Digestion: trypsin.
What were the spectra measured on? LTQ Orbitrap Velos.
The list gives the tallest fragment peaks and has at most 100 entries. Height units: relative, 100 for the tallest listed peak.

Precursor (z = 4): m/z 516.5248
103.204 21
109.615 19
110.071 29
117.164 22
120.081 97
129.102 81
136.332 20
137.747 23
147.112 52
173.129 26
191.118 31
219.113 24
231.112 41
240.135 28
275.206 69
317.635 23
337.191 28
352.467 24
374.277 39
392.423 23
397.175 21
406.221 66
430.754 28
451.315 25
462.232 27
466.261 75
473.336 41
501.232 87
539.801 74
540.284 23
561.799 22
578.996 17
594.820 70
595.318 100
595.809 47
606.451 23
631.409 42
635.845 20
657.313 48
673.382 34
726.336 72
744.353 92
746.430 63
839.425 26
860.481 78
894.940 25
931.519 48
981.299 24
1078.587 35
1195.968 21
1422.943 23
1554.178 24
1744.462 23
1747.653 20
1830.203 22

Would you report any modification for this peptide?
No reportable modification.

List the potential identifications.
KQEDVGSIQFANDSAVVKK
Confidence: 0.99

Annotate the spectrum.
b2-H2O(2+) 120.081 | y1-H2O 129.102 | y1 147.112 | internal FA-CO 191.118 | internal FA 219.113 | b2-NH3 240.135 | y2 275.206 | y3 374.277 | y8(2+) 430.754 | y9(2+) 466.261 | y4 473.336 | b4 501.232 | y10(2+) 539.801 | y11-H2O(2+) 594.820 | y11-NH3(2+) 595.318 | y6 631.409 | b6 657.313 | b7-H2O 726.336 | b7 744.353 | y7 746.430 | b8-H2O 839.425 | y8 860.481 | b17(2+) 894.940 | y9 931.519 | y10 1078.587